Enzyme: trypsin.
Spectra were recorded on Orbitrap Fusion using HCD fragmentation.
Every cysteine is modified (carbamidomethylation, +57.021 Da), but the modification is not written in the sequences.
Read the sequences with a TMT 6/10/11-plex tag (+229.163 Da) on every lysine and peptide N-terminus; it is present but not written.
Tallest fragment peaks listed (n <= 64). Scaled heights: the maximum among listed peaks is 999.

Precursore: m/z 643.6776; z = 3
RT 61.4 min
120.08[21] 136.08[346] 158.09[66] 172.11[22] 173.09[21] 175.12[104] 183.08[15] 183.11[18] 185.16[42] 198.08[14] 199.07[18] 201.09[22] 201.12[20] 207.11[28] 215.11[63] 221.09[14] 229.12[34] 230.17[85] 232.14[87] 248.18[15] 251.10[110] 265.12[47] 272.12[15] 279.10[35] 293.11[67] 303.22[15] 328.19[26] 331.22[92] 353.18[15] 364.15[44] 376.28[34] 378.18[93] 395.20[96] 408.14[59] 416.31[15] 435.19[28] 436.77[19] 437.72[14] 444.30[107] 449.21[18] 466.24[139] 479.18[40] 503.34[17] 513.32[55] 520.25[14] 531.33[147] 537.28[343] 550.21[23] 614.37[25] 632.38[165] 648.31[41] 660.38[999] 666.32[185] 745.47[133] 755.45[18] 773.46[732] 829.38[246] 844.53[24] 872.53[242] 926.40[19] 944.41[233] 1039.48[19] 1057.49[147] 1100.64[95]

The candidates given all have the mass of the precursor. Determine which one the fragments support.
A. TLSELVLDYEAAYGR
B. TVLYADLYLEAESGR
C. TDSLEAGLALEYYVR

A: TLSELVLDYEAAYGR. Matched ions (b and y): 16 for A, 3 for B and 2 for C.

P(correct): 0.99
Ions assigned: immonium Y at 136.08, y1-NH3 at 158.09, internal-EA-CO at 173.09, y1 at 175.12, internal-EA-H2O at 183.08, internal-LS-H2O at 183.11, internal-EA at 201.09, internal-LS at 201.12, y2-NH3 at 215.11, internal-YG at 221.09, internal-LD at 229.12, cleaved tag at 230.17, y2 at 232.14, internal-DY-CO at 251.10, internal-YE-CO at 265.12, internal-EAA at 272.12, internal-DY at 279.10, internal-YE at 293.11, a1 at 303.22, internal-VLD at 328.19, b1 at 331.22, internal-YEA at 364.15, y3-NH3 at 378.18, y3 at 395.20, internal-DYE at 408.14, a2 at 416.31, internal-YEAA at 435.19, b2 at 444.30, y4-NH3 at 449.21, y4 at 466.24, internal-DYEA at 479.18, a3 at 503.34, b3-H2O at 513.32, y5-NH3 at 520.25, b3 at 531.33, y5 at 537.28, a4 at 632.38, y6-H2O at 648.31, b4 at 660.38, y6 at 666.32, a5 at 745.47, b5-H2O at 755.45, b5 at 773.46, y7 at 829.38, a6 at 844.53, b6 at 872.53, y8-H2O at 926.40, y8 at 944.41, y9-H2O at 1039.48, y9 at 1057.49, b8 at 1100.64